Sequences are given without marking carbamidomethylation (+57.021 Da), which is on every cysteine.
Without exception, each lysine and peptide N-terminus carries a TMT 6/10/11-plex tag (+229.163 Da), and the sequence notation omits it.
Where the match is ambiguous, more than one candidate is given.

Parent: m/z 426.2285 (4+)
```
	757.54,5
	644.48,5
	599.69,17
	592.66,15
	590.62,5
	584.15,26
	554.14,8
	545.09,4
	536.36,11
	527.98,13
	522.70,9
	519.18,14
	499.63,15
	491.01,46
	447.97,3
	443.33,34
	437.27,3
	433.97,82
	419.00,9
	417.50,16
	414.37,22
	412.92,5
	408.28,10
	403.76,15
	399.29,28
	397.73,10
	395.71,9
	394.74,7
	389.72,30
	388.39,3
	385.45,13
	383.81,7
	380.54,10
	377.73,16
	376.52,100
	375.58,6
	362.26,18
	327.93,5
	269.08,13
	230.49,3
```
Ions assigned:
376.52	y1 or b4++
389.72	b7+++
443.33	b8+++
491.01	b6++
519.18	y2-NH3
536.36	y2
584.15	b7++
Match: THFHIDWCK (prob. 75%)
Neutral mass: 1700.885 Da

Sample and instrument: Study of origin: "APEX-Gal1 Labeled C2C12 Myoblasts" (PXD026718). The sample analysed here came from Mus musculus. The sample: strain: C2C12; material: myoblast cells; treatment: APEX-galectin-1 proximity labeling; extract: streptavidin enrichment of biotinylated proteins. Cleaved with trypsin. Which instrument and fragmentation? Orbitrap Fusion and CID. MS2 resolution: low (0.5 m/z tolerance).